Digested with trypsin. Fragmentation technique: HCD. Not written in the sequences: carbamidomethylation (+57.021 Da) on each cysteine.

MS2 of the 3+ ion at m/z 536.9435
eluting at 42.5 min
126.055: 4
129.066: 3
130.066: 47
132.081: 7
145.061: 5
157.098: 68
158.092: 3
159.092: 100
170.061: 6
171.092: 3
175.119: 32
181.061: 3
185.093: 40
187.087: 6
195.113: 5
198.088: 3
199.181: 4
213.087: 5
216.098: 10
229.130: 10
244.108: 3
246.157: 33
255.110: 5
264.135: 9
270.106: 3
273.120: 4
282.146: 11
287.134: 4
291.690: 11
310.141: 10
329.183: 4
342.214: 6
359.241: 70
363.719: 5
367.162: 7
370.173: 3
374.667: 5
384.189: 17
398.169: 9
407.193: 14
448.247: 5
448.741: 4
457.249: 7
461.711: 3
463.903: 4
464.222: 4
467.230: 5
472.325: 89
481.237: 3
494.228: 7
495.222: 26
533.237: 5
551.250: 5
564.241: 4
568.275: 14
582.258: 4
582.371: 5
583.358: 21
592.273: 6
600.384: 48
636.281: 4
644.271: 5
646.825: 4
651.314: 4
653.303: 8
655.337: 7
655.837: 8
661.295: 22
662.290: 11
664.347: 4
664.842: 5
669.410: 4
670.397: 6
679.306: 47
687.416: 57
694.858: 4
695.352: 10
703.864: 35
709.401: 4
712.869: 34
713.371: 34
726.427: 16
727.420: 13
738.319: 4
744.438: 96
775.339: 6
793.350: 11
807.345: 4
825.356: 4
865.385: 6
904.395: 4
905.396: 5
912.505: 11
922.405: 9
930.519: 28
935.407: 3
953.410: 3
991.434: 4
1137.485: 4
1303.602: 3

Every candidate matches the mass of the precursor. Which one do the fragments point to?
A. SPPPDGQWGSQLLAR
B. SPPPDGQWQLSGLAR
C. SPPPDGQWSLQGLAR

Answer: A (SPPPDGQWGSQLLAR). The b and y ion matches total 17 for A, 13 for B and 13 for C.

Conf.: 0.99
Peak annotations:
ion	m/z
W immonium	159.092
y7	744.438
y4	472.325
y3	359.241
a2	157.098
y6	687.416
y5	600.384
b7	679.306
b2	185.093
y13-18^2	703.864
y13^2+i	713.371
y13^2	712.869
y2	246.157
y1	175.119
y8	930.519
internal PPDGQ	495.222
b7-18	661.295
y5-17	583.358
y7-18	726.427
internal PPPD	407.193
b3	282.146
y8-18	912.505
internal PPD	310.141
y2-17	229.130
internal SQ	216.098
b9	922.405
b3-18	264.135
internal PDGQ	398.169
y12-18^2+i	655.837
internal PPDG	367.162
y12-18^2	655.337
y8-17^2	457.249
b5	494.228
internal PPPDGQ	592.273
y3-17	342.214
b8	865.385
internal PD	213.087
b9-18+i	905.396
internal GSQ-18	255.110
b6-18	533.237
internal GS	145.061
internal PP	195.113
b6	551.250
y7-18^2	363.719
a7	651.314
b9-18	904.395
internal SQL	329.183
b10-18	991.434
internal GSQ	273.120
y6-18	669.410
y12^2	664.347
y1-17	158.092
internal SQ-18	198.088
internal WG	244.108